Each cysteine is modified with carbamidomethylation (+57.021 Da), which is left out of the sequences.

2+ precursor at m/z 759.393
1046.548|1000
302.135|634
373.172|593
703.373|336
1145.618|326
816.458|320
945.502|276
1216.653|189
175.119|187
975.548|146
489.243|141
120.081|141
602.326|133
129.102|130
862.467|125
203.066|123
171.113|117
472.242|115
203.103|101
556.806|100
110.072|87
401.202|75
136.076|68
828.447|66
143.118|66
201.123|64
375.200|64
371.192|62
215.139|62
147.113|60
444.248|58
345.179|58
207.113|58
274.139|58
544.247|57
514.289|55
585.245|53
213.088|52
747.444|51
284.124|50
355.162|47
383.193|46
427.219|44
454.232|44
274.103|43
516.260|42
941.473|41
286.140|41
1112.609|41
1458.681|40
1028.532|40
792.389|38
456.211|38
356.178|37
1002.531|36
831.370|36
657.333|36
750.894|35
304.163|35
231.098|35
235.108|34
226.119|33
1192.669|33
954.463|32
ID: SDVAVTELTINAER (99%)
Mods: none; Formula: C63H108N18O25; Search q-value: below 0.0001; Measured neutral mass: 1516.771 Da; Order not fixed by the main ion series: S1-D2
Marked peaks:
VA-CO internal	143.118
VA internal	171.113
y1	175.119
VT internal	201.123
b2	203.066
TE-CO internal	203.103
TE-H2O internal	213.088
LT internal	215.139
TE internal	231.098
a3	274.139
b3-H2O	284.124
DVA internal	286.140
b3	302.135
y2	304.163
a4	345.179
b4-H2O	355.162
b4	373.172
y3	375.200
AVTE internal	401.202
a5	444.248
b5-H2O	454.232
b5	472.242
y4	489.243
y5	602.326
y6	703.373
y7	816.458
y8	945.502
y9-H2O	1028.532
y9	1046.548
y10	1145.618
y11	1216.653

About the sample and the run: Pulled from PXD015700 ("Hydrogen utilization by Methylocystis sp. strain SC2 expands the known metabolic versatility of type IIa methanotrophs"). Taxonomy: Methylocystis hydrogenophila. Conditions of this sample: strain: SC2; material: cells. Digestion protease: trypsin. The measurements were made on Q Exactive.